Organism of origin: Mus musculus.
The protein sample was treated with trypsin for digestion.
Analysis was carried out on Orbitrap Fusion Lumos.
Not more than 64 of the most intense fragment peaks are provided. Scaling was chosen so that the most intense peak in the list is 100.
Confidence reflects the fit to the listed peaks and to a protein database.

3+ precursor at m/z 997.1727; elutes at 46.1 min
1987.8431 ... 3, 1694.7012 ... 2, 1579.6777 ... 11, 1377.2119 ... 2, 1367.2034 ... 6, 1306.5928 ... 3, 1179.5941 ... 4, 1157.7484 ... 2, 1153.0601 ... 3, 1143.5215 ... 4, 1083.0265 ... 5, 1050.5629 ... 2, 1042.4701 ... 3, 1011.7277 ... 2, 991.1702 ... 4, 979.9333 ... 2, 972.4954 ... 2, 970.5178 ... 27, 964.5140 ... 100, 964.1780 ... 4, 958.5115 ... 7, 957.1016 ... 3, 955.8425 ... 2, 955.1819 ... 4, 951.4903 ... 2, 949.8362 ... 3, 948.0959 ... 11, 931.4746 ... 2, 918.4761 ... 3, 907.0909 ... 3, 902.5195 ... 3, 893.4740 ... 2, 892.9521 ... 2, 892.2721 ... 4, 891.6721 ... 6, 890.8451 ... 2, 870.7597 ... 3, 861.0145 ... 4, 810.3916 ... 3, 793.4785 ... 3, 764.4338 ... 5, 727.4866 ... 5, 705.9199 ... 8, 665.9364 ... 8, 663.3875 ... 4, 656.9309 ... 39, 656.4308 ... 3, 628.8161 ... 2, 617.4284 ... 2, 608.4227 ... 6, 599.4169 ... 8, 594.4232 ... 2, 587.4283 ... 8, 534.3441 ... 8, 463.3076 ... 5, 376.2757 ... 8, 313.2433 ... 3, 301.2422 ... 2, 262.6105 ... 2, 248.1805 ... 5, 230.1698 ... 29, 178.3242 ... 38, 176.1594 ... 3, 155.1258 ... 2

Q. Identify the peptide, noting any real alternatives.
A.
1. [+229.1629]-K[+229.1629]AS[+79.9663]LK[+229.1629]DSGEYTC[+45.9877]ETEASK[+229.1629] (99%)

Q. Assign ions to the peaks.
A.
376.2757 y1
463.3076 y2
534.3441 y3
663.3875 y4
764.4338 y5
893.4740 y6
1042.4701 y7
1143.5215 y8
1306.5928 y9
1579.6777 y12
1694.7012 y13
1083.0265 y15++
587.4283 b1
705.9199 b6++
1153.0601 y17-H3PO4++
727.4866 b3-H3PO4
599.4169 b5-H3PO4++
656.9309 b6-H3PO4++
793.4785 b9-H3PO4++
1179.5941 b15-H3PO4++
964.5140 prec-H3PO4+++
991.1702 prec-H2O+++
230.1698 whole tag

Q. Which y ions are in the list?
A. y1, y2, y3, y4, y5, y6, y7, y8, y9, y12, y13 and y15.

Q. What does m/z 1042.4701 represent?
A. The m/z 1042.4701 peak is y7, meaning the last 7 residues (CETEASK), charge 1+.

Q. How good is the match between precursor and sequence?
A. Calculated m/z 997.1738 implies an error of -1.1 ppm.

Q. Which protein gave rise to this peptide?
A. Obscurin (Obscn, A2AAJ9), residues 3319 to 3336.